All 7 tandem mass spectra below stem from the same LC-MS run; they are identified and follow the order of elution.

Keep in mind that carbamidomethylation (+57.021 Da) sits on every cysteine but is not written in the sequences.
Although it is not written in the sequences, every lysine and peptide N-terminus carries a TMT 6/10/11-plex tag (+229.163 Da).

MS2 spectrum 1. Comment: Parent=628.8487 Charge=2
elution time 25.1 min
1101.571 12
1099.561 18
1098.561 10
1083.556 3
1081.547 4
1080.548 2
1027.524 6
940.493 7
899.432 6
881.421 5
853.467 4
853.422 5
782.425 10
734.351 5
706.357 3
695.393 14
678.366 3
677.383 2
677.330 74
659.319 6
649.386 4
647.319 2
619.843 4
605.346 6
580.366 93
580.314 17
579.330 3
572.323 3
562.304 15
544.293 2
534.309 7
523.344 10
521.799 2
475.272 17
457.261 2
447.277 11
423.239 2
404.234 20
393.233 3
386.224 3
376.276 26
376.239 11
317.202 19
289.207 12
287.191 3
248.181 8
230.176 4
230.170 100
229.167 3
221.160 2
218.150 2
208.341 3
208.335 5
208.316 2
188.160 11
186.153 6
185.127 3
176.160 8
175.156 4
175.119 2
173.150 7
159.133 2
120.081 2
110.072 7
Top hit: SSASDGFK
Match confidence: 0.99
Molecular formula: C49[13C]8H91N11[15N]2O18
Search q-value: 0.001
From protein: Sterol carrier protein 2 (SCP2, P22307)
Location: 425-432
Organism: Homo sapiens
Precursor neutral mass: 1255.683 Da
Explained peaks:
1101.571 12 "?"
1099.561 18 "?"
1098.561 10 "?"
1083.556 3 "?"
1081.547 4 "?"
1080.548 2 "?"
1027.524 6 "?"
940.493 7 "y7+"
899.432 6 "?"
881.421 5 "b7+"
853.467 4 "y6+"
853.422 5 "a7+"
782.425 10 "y5+"
734.351 5 "b6+"
706.357 3 "a6+"
695.393 14 "y4+"
678.366 3 "y4-NH3+"
677.383 2 "y4-H2O+"
677.330 74 "b5+"
659.319 6 "b5-H2O+"
649.386 4 "?"
647.319 2 "?"
619.843 4 "p-H2O++"
605.346 6 "?"
580.366 93 "y3+"
580.314 17 "?"
579.330 3 "?"
572.323 3 "?"
562.304 15 "b4+"
544.293 2 "b4-H2O+"
534.309 7 "a4+"
523.344 10 "y2+"
521.799 2 "?"
475.272 17 "b3+"
457.261 2 "b3-H2O+"
447.277 11 "a3+"
423.239 2 "?"
404.234 20 "b2+"
393.233 3 "?"
386.224 3 "b2-H2O+"
376.276 26 "y1+"
376.239 11 "a2+"
317.202 19 "b1+"
289.207 12 "a1+"
287.191 3 "?"
248.181 8 "?"
230.176 4 "?"
230.170 100 "intact tag"
229.167 3 "?"
221.160 2 "?"
218.150 2 "?"
208.341 3 "?"
208.335 5 "?"
208.316 2 "?"
188.160 11 "?"
186.153 6 "?"
185.127 3 "?"
176.160 8 "?"
175.156 4 "?"
175.119 2 "?"
173.150 7 "?"
159.133 2 "?"
120.081 2 "imm F"
110.072 7 "?"

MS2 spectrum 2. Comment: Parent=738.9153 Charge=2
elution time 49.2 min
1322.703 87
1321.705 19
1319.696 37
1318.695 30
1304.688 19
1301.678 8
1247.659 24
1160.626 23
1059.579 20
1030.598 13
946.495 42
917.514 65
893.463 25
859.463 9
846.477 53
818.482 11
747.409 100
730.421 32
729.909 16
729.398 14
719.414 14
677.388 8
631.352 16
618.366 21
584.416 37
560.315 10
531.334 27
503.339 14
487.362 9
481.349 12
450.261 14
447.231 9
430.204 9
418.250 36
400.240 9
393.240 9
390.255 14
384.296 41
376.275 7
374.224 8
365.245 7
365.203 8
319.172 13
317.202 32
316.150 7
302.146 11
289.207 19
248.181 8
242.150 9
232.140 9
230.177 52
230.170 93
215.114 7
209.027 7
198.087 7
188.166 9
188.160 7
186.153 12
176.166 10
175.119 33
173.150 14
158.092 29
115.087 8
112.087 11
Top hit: STISEVALQSGR
Match confidence: 0.99
Molecular formula: C59[13C]4H110N17[15N]O22
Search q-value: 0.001
From protein: Heme A synthase COX15 (COX15, Q7KZN9)
Location: 44-55
Organism: Homo sapiens
Precursor neutral mass: 1475.816 Da
Explained peaks:
1322.703 87 "?"
1321.705 19 "?"
1319.696 37 "?"
1318.695 30 "?"
1304.688 19 "?"
1301.678 8 "?"
1247.659 24 "?"
1160.626 23 "y11+"
1059.579 20 "y10+"
1030.598 13 "b8+"
946.495 42 "y9+"
917.514 65 "b7+"
893.463 25 "?"
859.463 9 "y8+"
846.477 53 "b6+"
818.482 11 "a6+"
747.409 100 "b5+"
730.421 32 "y7+"
729.909 16 "p-H2O++"
729.398 14 "b5-H2O+"
719.414 14 "a5+"
677.388 8 "?"
631.352 16 "y6+"
618.366 21 "b4+"
584.416 37 "?"
560.315 10 "y5+"
531.334 27 "b3+"
503.339 14 "a3+"
487.362 9 "?"
481.349 12 "?"
450.261 14 "?"
447.231 9 "y4+"
430.204 9 "y4-NH3+"
418.250 36 "b2+"
400.240 9 "b2-H2O+"
393.240 9 "?"
390.255 14 "a2+"
384.296 41 "?"
376.275 7 "?"
374.224 8 "?"
365.245 7 "?"
365.203 8 "?"
319.172 13 "y3+"
317.202 32 "b1+"
316.150 7 "int(SEV)"
302.146 11 "y3-NH3+"
289.207 19 "a1+"
248.181 8 "?"
242.150 9 "int(LQ)"
232.140 9 "y2+"
230.177 52 "?"
230.170 93 "intact tag"
215.114 7 "y2-NH3+"
209.027 7 "?"
198.087 7 "?"
188.166 9 "?"
188.160 7 "?"
186.153 12 "?"
176.166 10 "?"
175.119 33 "y1+"
173.150 14 "?"
158.092 29 "y1-NH3+"
115.087 8 "?"
112.087 11 "imm R-NH3"

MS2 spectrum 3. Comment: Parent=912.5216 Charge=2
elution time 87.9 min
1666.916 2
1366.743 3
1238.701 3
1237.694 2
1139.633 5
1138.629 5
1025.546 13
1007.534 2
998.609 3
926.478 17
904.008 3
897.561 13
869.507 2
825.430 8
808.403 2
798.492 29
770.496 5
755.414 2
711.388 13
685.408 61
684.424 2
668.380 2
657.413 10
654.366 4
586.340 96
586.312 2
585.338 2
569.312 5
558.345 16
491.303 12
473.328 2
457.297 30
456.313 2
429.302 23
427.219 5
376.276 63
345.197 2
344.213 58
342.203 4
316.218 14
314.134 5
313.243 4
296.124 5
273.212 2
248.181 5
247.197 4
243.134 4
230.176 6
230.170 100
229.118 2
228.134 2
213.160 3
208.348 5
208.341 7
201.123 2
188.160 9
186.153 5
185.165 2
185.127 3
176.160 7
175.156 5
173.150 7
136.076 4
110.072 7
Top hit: NLEVIVTNGYDK via the M+1 peak
Match confidence: 0.99
Molecular formula: C76[13C]8H137N17[15N]2O25
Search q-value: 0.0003
From protein: Acyl-CoA-binding domain-containing protein 5 (ACBD5, Q5T8D3)
Location: 230-241
Organism: Homo sapiens
Precursor neutral mass: 1823.029 Da (M+1 peak)
Explained peaks:
1666.916 2 "?"
1366.743 3 "y10+"
1238.701 3 "y9+ iso1"
1237.694 2 "y9+"
1139.633 5 "y8+ iso1"
1138.629 5 "y8+"
1025.546 13 "y7+"
1007.534 2 "y7-H2O+"
998.609 3 "b7+"
926.478 17 "y6+"
904.008 3 "?"
897.561 13 "b6+"
869.507 2 "?"
825.430 8 "y5+"
808.403 2 "y5-NH3+"
798.492 29 "b5+"
770.496 5 "a5+"
755.414 2 "?"
711.388 13 "y4+"
685.408 61 "b4+"
684.424 2 "?"
668.380 2 "b4-NH3+"
657.413 10 "a4+"
654.366 4 "y3+"
586.340 96 "b3+"
586.312 2 "?"
585.338 2 "?"
569.312 5 "b3-NH3+"
558.345 16 "a3+"
491.303 12 "y2+"
473.328 2 "?"
457.297 30 "b2+"
456.313 2 "?"
429.302 23 "a2+"
427.219 5 "?"
376.276 63 "y1+"
345.197 2 "?"
344.213 58 "b1+"
342.203 4 "int(LEV)"
316.218 14 "a1+"
314.134 5 "?"
313.243 4 "?"
296.124 5 "?"
273.212 2 "?"
248.181 5 "?"
247.197 4 "?"
243.134 4 "int(LE)"
230.176 6 "?"
230.170 100 "intact tag"
229.118 2 "int(EV)"
228.134 2 "?"
213.160 3 "int(VI)"
208.348 5 "?"
208.341 7 "?"
201.123 2 "int(VT)"
188.160 9 "?"
186.153 5 "?"
185.165 2 "int(VI-CO)"
185.127 3 "?"
176.160 7 "?"
175.156 5 "?"
173.150 7 "?"
136.076 4 "imm Y"
110.072 7 "?"

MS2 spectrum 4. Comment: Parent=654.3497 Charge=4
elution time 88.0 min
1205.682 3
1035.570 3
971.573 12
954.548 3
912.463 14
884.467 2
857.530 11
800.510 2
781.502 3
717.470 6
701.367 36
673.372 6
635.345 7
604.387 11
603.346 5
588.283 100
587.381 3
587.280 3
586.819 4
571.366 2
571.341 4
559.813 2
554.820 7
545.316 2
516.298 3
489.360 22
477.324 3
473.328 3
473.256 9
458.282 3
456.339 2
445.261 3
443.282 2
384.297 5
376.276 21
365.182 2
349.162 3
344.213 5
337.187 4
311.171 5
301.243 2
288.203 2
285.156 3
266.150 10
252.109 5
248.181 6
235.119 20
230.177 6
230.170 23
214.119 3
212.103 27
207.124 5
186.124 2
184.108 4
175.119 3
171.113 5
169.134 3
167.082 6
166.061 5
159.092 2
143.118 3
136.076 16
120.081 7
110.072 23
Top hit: NEDIPNVAVYPHNGM(ox)IDLK via the M+1 peak
Match confidence: 0.99
Molecular formula: C110[13C]8H187N27[15N]2O35S
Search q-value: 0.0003
From protein: Sodium/potassium-transporting ATPase subunit beta-3 (ATP1B3, P54709)
Location: 195-213
Organism: Homo sapiens
Precursor neutral mass: 2613.370 Da (M+1 peak)
Explained peaks:
1205.682 3 "y9-CH4SO+"
1035.570 3 "y7+"
971.573 12 "y7-CH4SO+"
954.548 3 "?"
912.463 14 "b6+"
884.467 2 "a6+"
857.530 11 "y6-CH4SO+"
800.510 2 "y5-CH4SO+"
781.502 3 "?"
717.470 6 "y4+"
701.367 36 "b4+"
673.372 6 "a4+"
635.345 7 "y9++"
604.387 11 "y3+"
603.346 5 "y9-CH4SO++"
588.283 100 "b3+"
587.381 3 "?"
587.280 3 "?"
586.819 4 "y8++"
571.366 2 "?"
571.341 4 "?"
559.813 2 "?"
554.820 7 "y8-CH4SO++"
545.316 2 "?"
516.298 3 "?"
489.360 22 "y2+"
477.324 3 "?"
473.328 3 "?"
473.256 9 "b2+"
458.282 3 "?"
456.339 2 "?"
445.261 3 "a2+"
443.282 2 "?"
384.297 5 "?"
376.276 21 "y1+"
365.182 2 "?"
349.162 3 "int(PHN)"
344.213 5 "b1+"
337.187 4 "?"
311.171 5 "int(PNV)"
301.243 2 "?"
288.203 2 "?"
285.156 3 "int(NVA)"
266.150 10 "?"
252.109 5 "int(HN)"
248.181 6 "?"
235.119 20 "int(PH)"
230.177 6 "?"
230.170 23 "intact tag"
214.119 3 "int(NV)"
212.103 27 "int(PN)"
207.124 5 "int(PH-CO)"
186.124 2 "int(NV-CO)"
184.108 4 "int(PN-CO)"
175.119 3 "?"
171.113 5 "int(VA)"
169.134 3 "?"
167.082 6 "?"
166.061 5 "?"
159.092 2 "?"
143.118 3 "int(VA-CO)"
136.076 16 "imm Y"
120.081 7 "?"
110.072 23 "imm H"

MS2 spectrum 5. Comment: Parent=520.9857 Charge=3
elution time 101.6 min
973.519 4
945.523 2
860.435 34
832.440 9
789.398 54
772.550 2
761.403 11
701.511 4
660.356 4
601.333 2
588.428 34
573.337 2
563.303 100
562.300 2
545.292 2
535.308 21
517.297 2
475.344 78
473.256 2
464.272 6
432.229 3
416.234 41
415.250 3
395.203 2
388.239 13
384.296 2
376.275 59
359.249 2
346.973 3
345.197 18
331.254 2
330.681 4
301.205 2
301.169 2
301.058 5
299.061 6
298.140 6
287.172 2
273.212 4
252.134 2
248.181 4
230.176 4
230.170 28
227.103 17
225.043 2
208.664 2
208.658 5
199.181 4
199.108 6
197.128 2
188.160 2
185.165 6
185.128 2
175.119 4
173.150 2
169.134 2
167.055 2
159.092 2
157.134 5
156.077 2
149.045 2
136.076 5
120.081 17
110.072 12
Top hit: DAFPEAIIVK
Match confidence: 0.99
Molecular formula: C68[13C]8H123N13[15N]2O19
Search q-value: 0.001
From protein: NADH dehydrogenase [ubiquinone] 1 alpha subcomplex subunit 9, mitochondrial (NDUFA9, Q16795)
Location: 193-202
Organism: Homo sapiens
Precursor neutral mass: 1559.935 Da
Explained peaks:
973.519 4 "b7+"
945.523 2 "a7+"
860.435 34 "b6+"
832.440 9 "a6+"
789.398 54 "b5+"
772.550 2 "y5+"
761.403 11 "a5+"
701.511 4 "y4+"
660.356 4 "b4+"
601.333 2 "?"
588.428 34 "y3+"
573.337 2 "?"
563.303 100 "b3+"
562.300 2 "?"
545.292 2 "b3-H2O+"
535.308 21 "a3+"
517.297 2 "?"
475.344 78 "y2+"
473.256 2 "?"
464.272 6 "?"
432.229 3 "?"
416.234 41 "b2+"
415.250 3 "?"
395.203 2 "?"
388.239 13 "a2+"
384.296 2 "?"
376.275 59 "y1+"
359.249 2 "y1-NH3+"
346.973 3 "?"
345.197 18 "b1+"
331.254 2 "?"
330.681 4 "?"
301.205 2 "?"
301.169 2 "?"
301.058 5 "?"
299.061 6 "?"
298.140 6 "int(PEA)"
287.172 2 "?"
273.212 4 "?"
252.134 2 "?"
248.181 4 "?"
230.176 4 "?"
230.170 28 "intact tag"
227.103 17 "int(PE)"
225.043 2 "?"
208.664 2 "?"
208.658 5 "?"
199.181 4 "?"
199.108 6 "int(PE-CO)"
197.128 2 "?"
188.160 2 "?"
185.165 6 "?"
185.128 2 "int(AI)"
175.119 4 "?"
173.150 2 "?"
169.134 2 "?"
167.055 2 "?"
159.092 2 "?"
157.134 5 "int(AI-CO)"
156.077 2 "?"
149.045 2 "?"
136.076 5 "?"
120.081 17 "imm F"
110.072 12 "?"

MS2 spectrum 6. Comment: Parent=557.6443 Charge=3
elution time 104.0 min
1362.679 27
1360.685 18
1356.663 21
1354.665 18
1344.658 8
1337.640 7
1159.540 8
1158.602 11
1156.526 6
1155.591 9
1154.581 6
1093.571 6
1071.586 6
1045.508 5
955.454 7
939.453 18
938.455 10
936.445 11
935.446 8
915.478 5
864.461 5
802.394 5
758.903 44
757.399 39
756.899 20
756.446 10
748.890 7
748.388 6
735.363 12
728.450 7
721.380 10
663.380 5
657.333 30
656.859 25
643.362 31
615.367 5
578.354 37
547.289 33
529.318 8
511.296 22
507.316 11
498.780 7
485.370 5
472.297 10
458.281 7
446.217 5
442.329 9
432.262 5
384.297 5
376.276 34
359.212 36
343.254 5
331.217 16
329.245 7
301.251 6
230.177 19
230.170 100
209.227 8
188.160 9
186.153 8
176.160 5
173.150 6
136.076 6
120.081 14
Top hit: EIGNIISDAMK and a sodium ion in place of a proton (+21.982 Da), position not fixed by the fragments
Match confidence: 0.90
From protein: 60 kDa heat shock protein, mitochondrial (HSPD1, P10809)
Location: 181-191
Organism: Homo sapiens
Precursor neutral mass: 1669.911 Da
Explained peaks:
1362.679 27 "?"
1360.685 18 "?"
1356.663 21 "?"
1354.665 18 "?"
1344.658 8 "?"
1337.640 7 "?"
1159.540 8 "?"
1158.602 11 "?"
1156.526 6 "?"
1155.591 9 "?"
1154.581 6 "?"
1093.571 6 "b8+"
1071.586 6 "?"
1045.508 5 "?"
955.454 7 "?"
939.453 18 "?"
938.455 10 "?"
936.445 11 "?"
935.446 8 "?"
915.478 5 "y6+"
864.461 5 "?"
802.394 5 "y5+"
758.903 44 "?"
757.399 39 "?"
756.899 20 "?"
756.446 10 "b5+"
748.890 7 "?"
748.388 6 "?"
735.363 12 "?"
728.450 7 "a5+"
721.380 10 "?"
663.380 5 "?"
657.333 30 "?"
656.859 25 "y10++"
643.362 31 "b4+"
615.367 5 "a4+"
578.354 37 "y3+"
547.289 33 "?"
529.318 8 "b3+"
511.296 22 "?"
507.316 11 "y2+"
498.780 7 "?"
485.370 5 "?"
472.297 10 "b2+"
458.281 7 "?"
446.217 5 "?"
442.329 9 "?"
432.262 5 "?"
384.297 5 "?"
376.276 34 "y1+"
359.212 36 "b1+"
343.254 5 "?"
331.217 16 "a1+"
329.245 7 "?"
301.251 6 "?"
230.177 19 "?"
230.170 100 "intact tag"
209.227 8 "?"
188.160 9 "?"
186.153 8 "?"
176.160 5 "?"
173.150 6 "?"
136.076 6 "?"
120.081 14 "?"

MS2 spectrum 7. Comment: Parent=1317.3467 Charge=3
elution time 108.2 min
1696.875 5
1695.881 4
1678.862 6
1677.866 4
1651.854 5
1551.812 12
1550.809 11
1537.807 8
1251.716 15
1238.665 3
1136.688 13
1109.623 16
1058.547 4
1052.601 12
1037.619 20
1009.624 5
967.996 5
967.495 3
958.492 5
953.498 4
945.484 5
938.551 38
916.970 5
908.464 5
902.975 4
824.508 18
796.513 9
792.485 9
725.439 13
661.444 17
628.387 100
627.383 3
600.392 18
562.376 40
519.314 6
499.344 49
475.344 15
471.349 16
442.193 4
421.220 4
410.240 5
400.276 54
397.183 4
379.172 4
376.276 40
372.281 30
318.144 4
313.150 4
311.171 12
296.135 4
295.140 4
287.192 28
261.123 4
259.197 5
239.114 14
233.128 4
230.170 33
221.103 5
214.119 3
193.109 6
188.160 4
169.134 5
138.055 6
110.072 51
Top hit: GLVEPVNVVDNGDGTHTVTYTPSQEGPYMVSVK via the M+2 peak
Match confidence: 0.99
Molecular formula: C168[13C]8H277N41[15N]2O57S
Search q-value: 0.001
From protein: Filamin-B (FLNB, O75369)
Location: 1464-1496
Organism: Homo sapiens
Precursor neutral mass: 3949.018 Da (M+2 peak)
Explained peaks:
1696.875 5 "b15+ iso1"
1695.881 4 "b15+"
1678.862 6 "b15-NH3+"
1677.866 4 "b15-H2O+"
1651.854 5 "y13+"
1551.812 12 "y12+ iso1"
1550.809 11 "y12+"
1537.807 8 "b13+"
1251.716 15 "b10+"
1238.665 3 "y9+"
1136.688 13 "b9+"
1109.623 16 "y8+"
1058.547 4 "y17++"
1052.601 12 "y7+"
1037.619 20 "b8+"
1009.624 5 "a8+"
967.996 5 "b17++ iso1"
967.495 3 "b17++"
958.492 5 "y15++"
953.498 4 "?"
945.484 5 "?"
938.551 38 "b7+"
916.970 5 "b16++"
908.464 5 "b16-NH3++"
902.975 4 "?"
824.508 18 "b6+"
796.513 9 "a6+"
792.485 9 "y5+"
725.439 13 "b5+"
661.444 17 "y4+"
628.387 100 "b4+"
627.383 3 "?"
600.392 18 "a4+"
562.376 40 "y3+"
519.314 6 "?"
499.344 49 "b3+"
475.344 15 "y2+"
471.349 16 "a3+"
442.193 4 "int(PSQE)"
421.220 4 "?"
410.240 5 "int(PVNV)"
400.276 54 "b2+"
397.183 4 "int(GTHT)"
379.172 4 "?"
376.276 40 "y1+"
372.281 30 "a2+"
318.144 4 "int(GPY)"
313.150 4 "int(PSQ)"
311.171 12 "int(PVN)"
296.135 4 "int(GTH)"
295.140 4 "int(PSQ-H2O)"
287.192 28 "b1+"
261.123 4 "int(PY)"
259.197 5 "a1+"
239.114 14 "int(TH)"
233.128 4 "int(PY-CO)"
230.170 33 "intact tag"
221.103 5 "int(TH-H2O)"
214.119 3 "int(VN)"
193.109 6 "?"
188.160 4 "?"
169.134 5 "?"
138.055 6 "?"
110.072 51 "imm H"

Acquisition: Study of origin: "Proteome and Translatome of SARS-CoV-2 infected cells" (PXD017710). Species: Homo sapiens. The sample: run type: fraction series; material: cells; fraction: 4. Digested with trypsin. Precursors were fragmented using HCD; instrument: Q Exactive HF.